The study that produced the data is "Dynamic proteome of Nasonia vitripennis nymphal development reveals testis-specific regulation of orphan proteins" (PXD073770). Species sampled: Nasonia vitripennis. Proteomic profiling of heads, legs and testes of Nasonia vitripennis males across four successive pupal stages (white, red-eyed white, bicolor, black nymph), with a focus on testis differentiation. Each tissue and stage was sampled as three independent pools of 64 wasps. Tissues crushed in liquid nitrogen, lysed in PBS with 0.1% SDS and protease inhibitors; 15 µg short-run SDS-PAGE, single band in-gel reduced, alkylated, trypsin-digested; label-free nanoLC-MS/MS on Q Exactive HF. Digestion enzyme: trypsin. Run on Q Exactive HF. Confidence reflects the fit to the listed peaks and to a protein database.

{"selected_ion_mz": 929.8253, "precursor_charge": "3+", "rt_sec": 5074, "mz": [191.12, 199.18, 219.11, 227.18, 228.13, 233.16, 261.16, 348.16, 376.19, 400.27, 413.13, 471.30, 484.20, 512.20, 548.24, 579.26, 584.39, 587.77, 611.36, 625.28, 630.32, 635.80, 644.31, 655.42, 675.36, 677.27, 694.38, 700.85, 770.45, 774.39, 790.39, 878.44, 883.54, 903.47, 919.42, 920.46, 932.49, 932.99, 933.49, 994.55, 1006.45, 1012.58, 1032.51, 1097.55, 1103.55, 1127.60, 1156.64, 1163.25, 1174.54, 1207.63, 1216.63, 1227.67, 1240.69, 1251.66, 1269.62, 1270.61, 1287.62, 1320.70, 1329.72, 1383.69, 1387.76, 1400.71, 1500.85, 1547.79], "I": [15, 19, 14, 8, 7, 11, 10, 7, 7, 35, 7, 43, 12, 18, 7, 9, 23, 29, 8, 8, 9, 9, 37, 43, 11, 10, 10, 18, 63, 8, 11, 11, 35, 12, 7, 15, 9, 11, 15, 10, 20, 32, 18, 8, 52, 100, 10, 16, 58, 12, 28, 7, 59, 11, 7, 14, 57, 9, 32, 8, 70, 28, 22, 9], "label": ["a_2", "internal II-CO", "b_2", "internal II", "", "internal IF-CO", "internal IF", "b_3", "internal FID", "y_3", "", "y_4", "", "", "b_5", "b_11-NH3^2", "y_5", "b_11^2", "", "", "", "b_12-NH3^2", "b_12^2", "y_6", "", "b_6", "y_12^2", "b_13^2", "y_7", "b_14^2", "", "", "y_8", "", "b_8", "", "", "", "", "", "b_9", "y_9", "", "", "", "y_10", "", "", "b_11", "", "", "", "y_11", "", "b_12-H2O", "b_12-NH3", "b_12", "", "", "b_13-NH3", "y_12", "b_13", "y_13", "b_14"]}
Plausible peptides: {"AFEEAEKNSPAIIFIDELDAIAPKR": "almost certain"}
Chemical formula: C126H199N31O40; Precursor error: +1.8 ppm; Intensity explained: 72%; Observed mass: 2786.454 Da